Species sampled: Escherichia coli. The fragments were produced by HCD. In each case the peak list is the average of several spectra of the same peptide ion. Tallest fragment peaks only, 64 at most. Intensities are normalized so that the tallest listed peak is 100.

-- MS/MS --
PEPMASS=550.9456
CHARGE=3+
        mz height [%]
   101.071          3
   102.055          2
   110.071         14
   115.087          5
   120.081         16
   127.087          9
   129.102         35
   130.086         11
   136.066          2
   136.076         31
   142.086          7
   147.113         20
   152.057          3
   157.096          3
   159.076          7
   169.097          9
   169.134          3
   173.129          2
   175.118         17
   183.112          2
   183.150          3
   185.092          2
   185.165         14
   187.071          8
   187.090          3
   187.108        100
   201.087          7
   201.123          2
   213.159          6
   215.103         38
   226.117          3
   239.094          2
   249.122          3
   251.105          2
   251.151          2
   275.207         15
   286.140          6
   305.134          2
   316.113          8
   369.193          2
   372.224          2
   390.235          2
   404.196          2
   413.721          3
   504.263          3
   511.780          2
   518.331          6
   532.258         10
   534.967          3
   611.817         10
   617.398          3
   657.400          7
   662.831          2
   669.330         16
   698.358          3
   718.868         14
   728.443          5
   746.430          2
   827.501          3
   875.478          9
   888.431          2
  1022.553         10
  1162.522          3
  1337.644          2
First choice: DVVDAEFEEVKDKK [99%]
Calculated mass: 1649.8148 Da; Matched intensity: 64%; Protein's organism: Escherichia coli; Order taken from the database: D1-V2, A5-E6
Explained peaks:
m/z 102.055: imm. E
m/z 120.081: imm. F
m/z 129.102: y1-H2O
m/z 130.086: y1-NH3
m/z 147.113: y1
m/z 159.076: int. DA-CO
m/z 187.071: int. DA
m/z 187.108: a2
m/z 201.087: int. AE
m/z 215.103: b2
m/z 251.151: y4-NH3^2+
m/z 275.207: y2
m/z 286.140: int. VDA
m/z 316.113: int. DAE
m/z 372.224: y3-H2O
m/z 390.235: y3
m/z 511.780: y8^2+
m/z 518.331: y4
m/z 611.817: y10^2+
m/z 617.398: y5
m/z 669.330: y11^2+
m/z 718.868: y12^2+
m/z 746.430: y6
m/z 875.478: y7
m/z 1022.553: y8
m/z 1337.644: y11